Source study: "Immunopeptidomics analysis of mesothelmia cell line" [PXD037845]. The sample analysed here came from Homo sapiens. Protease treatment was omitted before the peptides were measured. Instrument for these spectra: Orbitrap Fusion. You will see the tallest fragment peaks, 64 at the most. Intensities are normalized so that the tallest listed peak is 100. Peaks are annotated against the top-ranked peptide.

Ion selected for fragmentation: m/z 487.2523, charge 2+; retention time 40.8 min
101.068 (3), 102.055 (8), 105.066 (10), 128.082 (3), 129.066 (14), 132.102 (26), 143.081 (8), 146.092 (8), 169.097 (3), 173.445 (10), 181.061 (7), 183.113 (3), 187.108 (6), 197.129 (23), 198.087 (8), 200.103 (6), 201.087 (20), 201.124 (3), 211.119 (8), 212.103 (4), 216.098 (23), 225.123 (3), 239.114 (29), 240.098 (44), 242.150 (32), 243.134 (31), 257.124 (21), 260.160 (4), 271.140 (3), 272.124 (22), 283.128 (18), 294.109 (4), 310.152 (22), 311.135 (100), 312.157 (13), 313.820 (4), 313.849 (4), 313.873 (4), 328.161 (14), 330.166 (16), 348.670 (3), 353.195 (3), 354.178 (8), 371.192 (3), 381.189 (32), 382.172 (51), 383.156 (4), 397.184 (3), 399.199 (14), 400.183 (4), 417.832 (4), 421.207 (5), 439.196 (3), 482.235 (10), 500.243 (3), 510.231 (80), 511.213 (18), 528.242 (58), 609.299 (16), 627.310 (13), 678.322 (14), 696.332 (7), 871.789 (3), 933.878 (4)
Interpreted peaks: y1 = 132.10 | y2 = 260.16 | b2 = 257.12 | b3 = 328.16 | b4 = 399.20 | b5 = 528.24 | b6 = 627.31 | y2-H2O = 242.15 | y2-NH3 = 243.13 | y3-NH3 = 330.17 | b2-H2O = 239.11 | b2-NH3 = 240.10 | b3-H2O = 310.15 | b3-NH3 = 311.14 | b4-H2O = 381.19 | b4-NH3 = 382.17 | b5-H2O = 510.23 | b5-NH3 = 511.21 | b6-H2O = 609.30 | b7-H2O = 696.33 | a5 = 500.24 | internal-AA = 143.08 | internal-VS-H2O = 169.10 | internal-VS = 187.11 | internal-SQ-H2O = 198.09 | internal-QA = 200.10 | internal-AE = 201.09 | internal-SQ = 216.10 | internal-QAA = 271.14 | internal-AAE = 272.12 | internal-AAEV = 371.19 | internal-QAAE = 400.18 | Imm-E = 102.06
Candidates:
1) QQAAEVSQL (0.99)
Elemental formula: C40H68N12O16 | Protein's organism: Homo sapiens | Neutral mass: 972.490 Da